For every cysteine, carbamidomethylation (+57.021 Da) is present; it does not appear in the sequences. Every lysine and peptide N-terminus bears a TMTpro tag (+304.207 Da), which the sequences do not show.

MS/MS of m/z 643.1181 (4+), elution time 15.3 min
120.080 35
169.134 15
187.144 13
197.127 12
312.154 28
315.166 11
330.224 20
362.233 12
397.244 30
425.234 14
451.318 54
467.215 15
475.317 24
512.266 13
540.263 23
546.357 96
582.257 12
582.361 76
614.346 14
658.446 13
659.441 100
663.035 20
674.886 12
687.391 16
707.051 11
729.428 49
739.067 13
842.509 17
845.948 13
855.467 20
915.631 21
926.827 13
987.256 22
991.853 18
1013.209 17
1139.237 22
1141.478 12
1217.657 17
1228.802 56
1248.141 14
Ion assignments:
m/z 659.441: b4
m/z 546.357: b3
m/z 582.361: y2
m/z 451.318: y1
m/z 729.428: y3
m/z 120.080: immonium F
m/z 312.154: int(PVD)
m/z 475.317: b2
m/z 540.263: int(PVDLD)
m/z 842.509: y4
m/z 169.134: int(PV-28)
m/z 362.233: b1
m/z 197.127: int(PV)
m/z 315.166: int(SQV)
Putative IDs:
1. GIAIPVDLDSQVNTLFMK | 90%
PTMs: only the fixed ones
Molecular formula: C104[13C]14H195N23[15N]4O33S
Monoisotopic mass: 2568.4482 Da
Error: -1.9 ppm
Explained intensity: 54%
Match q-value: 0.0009
Protein match: Inositol 1,4,5-trisphosphate-gated calcium channel ITPR2 (ITPR2, Q14571)
Species: Homo sapiens
Order not fixed by the main ion series: P5-T14

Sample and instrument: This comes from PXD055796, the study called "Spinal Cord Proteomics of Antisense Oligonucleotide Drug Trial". Species sampled: Homo sapiens. Sample details: run type: fraction series; material: spinal cord tissue; extract: high-pH reversed-phase peptide fraction; fraction: 23. Proteolysis: trypsin. The measurements used Orbitrap Astral as the mass spectrometer and HCD for fragmentation.